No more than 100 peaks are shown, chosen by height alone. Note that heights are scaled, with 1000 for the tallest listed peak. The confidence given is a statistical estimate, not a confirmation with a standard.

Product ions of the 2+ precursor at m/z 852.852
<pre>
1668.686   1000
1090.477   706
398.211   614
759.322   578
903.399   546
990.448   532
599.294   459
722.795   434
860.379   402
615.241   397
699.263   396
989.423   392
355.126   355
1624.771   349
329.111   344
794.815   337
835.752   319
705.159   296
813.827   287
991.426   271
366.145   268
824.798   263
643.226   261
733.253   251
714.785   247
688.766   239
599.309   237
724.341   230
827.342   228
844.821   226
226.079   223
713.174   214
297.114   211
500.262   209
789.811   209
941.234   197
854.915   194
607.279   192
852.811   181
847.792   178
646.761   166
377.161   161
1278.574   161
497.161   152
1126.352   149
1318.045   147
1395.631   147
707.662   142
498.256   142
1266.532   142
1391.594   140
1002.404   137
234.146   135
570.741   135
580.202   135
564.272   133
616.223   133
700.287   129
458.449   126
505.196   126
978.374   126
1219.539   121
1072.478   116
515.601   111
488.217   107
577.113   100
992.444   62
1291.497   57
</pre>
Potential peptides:
- ENADGQTETC[+57.0215]TTYSK	99%
Backbone bonds with an ion: 7 of 14; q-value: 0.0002; From protein: Phagosome assembly factor 1 (PHAF1, Q9BSU1); Protein positions: 336-350; Species: Homo sapiens; Order not shown by the fragments: E1-Q6, T12-Y13, S14-K15
Explained peaks: 234.15 [y2] | 498.26 [y4] | 599.31 [y5] | 759.32 [y6] | 860.38 [y7] | 989.42 [y8] | 1090.48 [y9] | 615.24 [b6] | 1072.48 [y9-H2O] | 722.80 [y13-NH3²⁺] | 226.08 [b2-H2O] | 297.11 [b3-H2O] | 699.26 [b7-NH3] | 1291.50 [b12-NH3]

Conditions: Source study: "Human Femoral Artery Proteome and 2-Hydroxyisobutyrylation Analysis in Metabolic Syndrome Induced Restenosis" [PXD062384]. Species: Homo sapiens. The peptides result from digestion with trypsin. The peptides were measured on timsTOF Pro. The software merged each recognised isotope cluster into one peak at charge 1.